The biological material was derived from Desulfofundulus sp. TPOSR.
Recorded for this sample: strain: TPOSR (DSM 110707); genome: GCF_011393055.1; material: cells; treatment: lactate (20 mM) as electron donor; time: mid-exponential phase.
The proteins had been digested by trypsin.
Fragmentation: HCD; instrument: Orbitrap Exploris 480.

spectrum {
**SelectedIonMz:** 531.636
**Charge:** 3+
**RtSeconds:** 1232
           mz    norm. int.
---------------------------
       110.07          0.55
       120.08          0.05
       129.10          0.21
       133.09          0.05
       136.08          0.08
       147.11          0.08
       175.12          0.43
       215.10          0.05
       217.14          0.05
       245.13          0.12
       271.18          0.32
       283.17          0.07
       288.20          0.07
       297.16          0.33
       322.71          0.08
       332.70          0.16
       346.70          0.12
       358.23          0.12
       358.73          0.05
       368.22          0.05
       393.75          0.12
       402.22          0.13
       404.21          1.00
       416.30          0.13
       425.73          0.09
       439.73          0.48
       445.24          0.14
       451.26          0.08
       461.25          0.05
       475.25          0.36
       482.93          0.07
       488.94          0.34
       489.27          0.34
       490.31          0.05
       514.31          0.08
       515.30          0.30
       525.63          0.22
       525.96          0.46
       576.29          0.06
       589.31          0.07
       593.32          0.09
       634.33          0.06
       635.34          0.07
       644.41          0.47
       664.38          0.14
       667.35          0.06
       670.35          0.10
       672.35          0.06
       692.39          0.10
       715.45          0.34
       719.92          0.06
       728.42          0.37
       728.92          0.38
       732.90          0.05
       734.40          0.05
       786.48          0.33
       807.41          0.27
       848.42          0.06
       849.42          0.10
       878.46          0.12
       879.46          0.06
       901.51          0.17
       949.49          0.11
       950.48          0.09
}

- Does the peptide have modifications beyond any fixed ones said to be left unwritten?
  No, none to report.

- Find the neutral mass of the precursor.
  1591.886 Da, the result of (m/z minus 1.00728) times 3.

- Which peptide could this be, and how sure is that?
    HGRLEVDAALDRLK: 99%

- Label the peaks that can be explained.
  404.21 (b7++) | 110.07 (immonium H) | 439.73 (b8++) | 644.41 (y5) | 525.96 (prec-NH3+++) | 728.92 (y13++ isotope) | 728.42 (y13++) | 475.25 (b9++) | 715.45 (y6) | 786.48 (y7) | 297.16 (b5++) | 807.41 (b7) | 525.63 (prec-H2O+++) | 129.10 (y1-H2O) | 901.51 (y8) | 416.30 (y3) | 393.75 (y7++) | 346.70 (b6++) | 358.23 (y6++) | 949.49 (b9) | 692.39 (b6) | 593.32 (b5) | 322.71 (y5++) | 147.11 (y1) | 451.26 (y8++) | 589.31 (b11++) | 667.35 (b12++) | 576.29 (b5-NH3) | 215.10 (int(VD))

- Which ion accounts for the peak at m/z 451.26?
  It is y8++ at m/z 451.26: the last 8 residues (DAALDRLK), charge 2+.